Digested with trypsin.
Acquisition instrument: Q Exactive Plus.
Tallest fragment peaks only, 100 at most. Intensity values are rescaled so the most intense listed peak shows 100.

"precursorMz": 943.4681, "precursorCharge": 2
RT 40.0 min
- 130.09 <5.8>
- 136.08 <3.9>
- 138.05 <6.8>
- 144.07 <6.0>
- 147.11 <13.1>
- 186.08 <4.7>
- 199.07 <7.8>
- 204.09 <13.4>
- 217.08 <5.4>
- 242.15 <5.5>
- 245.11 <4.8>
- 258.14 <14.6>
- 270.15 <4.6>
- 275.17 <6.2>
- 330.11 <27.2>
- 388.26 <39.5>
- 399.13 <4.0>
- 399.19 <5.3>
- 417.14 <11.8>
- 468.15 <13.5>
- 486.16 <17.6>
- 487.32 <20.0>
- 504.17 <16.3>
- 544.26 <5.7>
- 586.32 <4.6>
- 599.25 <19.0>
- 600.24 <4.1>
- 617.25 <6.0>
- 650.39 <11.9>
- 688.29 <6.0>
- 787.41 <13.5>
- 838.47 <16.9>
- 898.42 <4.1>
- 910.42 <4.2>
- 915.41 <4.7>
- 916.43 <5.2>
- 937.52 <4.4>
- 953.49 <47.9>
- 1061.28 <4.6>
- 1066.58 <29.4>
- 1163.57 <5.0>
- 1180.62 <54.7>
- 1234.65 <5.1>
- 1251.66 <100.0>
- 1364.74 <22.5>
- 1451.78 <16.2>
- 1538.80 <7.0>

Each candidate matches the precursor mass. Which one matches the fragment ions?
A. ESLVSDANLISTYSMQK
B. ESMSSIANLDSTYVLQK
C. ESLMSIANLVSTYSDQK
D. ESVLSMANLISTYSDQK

Final answer: B, ESMSSIANLDSTYVLQK. Per candidate, the matched b and y ions number 3 for A, 14 for B, 3 for C and 3 for D.

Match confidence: 99%
Fragment assignments:
130.09 → y1-NH3
136.08 → Imm-Y
147.11 → y1
199.07 → b2-H2O
217.08 → b2
242.15 → internal LQ
258.14 → y2-NH3
275.17 → y2
330.11 → b3-H2O
388.26 → y3
417.14 → b4-H2O
487.32 → y4
504.17 → b5-H2O
617.25 → b6-H2O
650.39 → y5
688.29 → b7-H2O
838.47 → y7
953.49 → y8
1066.58 → y9
1180.62 → y10
1251.66 → y11
1364.74 → y12
1451.78 → y13
1538.80 → y14